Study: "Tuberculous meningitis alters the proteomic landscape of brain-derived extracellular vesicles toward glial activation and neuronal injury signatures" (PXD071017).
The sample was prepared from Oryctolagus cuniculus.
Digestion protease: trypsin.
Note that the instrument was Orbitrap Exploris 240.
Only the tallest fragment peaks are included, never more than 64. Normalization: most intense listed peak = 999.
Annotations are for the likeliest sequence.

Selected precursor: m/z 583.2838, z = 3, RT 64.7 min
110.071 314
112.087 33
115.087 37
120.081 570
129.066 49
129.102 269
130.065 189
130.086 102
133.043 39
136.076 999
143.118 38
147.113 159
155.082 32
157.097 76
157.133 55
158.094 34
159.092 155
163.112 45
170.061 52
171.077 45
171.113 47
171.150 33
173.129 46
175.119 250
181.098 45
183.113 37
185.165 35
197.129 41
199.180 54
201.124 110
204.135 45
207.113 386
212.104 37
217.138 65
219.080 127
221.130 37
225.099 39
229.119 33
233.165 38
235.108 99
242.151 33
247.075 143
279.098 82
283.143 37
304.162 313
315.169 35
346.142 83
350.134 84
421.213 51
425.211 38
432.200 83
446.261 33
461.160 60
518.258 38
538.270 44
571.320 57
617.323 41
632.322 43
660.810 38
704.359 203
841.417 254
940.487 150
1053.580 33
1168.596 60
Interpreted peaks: 175.119 is y1, 304.162 is y2, 518.258 is y4, 617.323 is y5, 704.359 is y6, 841.417 is y7, 421.213 is y7^2, 940.487 is y8, 1053.580 is y9, 1168.596 is y10, 235.108 is b2, 350.134 is b3, 158.094 is y1-NH3, 207.113 is a2, 201.124 is int(DI-CO), 219.080 is int(DM-CO), 225.099 is int(HS), 229.119 is int(DI), 247.075 is int(DM), 279.098 is int(YD), 346.142 is int(DMV), 110.071 is Imm-H, 112.087 is Imm-R-NH3, 136.076 is Imm-Y
Shortlist:
1. AYDMVDIVHSVVDER: 99%
Molecular formula: C75H118N20O26S | Bond coverage: 11 of 14 | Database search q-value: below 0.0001 | Taxon: Oryctolagus cuniculus | Observed mass: 1746.830 Da | Residues the ladder does not order: A1-Y2, M4-V5, V12-D13